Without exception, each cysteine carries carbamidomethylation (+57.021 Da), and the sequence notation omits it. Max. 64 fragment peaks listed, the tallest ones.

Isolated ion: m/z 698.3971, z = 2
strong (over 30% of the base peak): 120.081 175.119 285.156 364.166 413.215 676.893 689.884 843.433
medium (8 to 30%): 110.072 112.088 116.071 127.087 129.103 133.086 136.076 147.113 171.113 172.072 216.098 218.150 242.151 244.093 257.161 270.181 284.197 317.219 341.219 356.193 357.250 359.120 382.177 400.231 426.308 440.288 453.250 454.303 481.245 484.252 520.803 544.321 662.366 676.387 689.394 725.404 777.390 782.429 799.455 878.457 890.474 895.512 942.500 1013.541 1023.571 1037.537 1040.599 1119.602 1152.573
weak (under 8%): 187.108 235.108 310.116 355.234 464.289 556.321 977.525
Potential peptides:
- [Carbamyl]-GALAGALGPVTGGRR (confidence 0.90)
Mods: carbamylation on the N-terminus; Molecular formula: C58H102N22O18; Monoisotopic mass: 1394.7742 Da; Matched intensity: 32%; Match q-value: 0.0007; Protein match: Uncharacterized oxidoreductase YrpG (yrpG, A0A0S4KXN7); Residues: 216-230; Organism: Candidatus Nitrospira; Precursor neutral mass: 1394.780 Da; Residues the ladder does not order: G1-A2, G8-R14
Ions assigned: prec-17^2 689.88 | y1 175.12 | b3 285.16 | b5 413.22 | y8-17 782.43 | b6 484.25 | b4 356.19 | b2 172.07 | a3 257.16 | y8 799.46 | y11-17 1023.57 | prec-18^2 689.39 | y11 1040.60 | y7-17 725.40 | y8^2 400.23 | internal LAG 242.15 | y9-17 895.51 | internal TGG 216.10 | imm. R-17 112.09 | y11^2 520.80 | y12^2 556.32

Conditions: The specimen is from Candidatus Nitrospira inopinata. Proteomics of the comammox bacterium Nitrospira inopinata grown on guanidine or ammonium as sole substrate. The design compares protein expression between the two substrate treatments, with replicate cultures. Digest: trypsin. Setup: Q Exactive HF, HCD.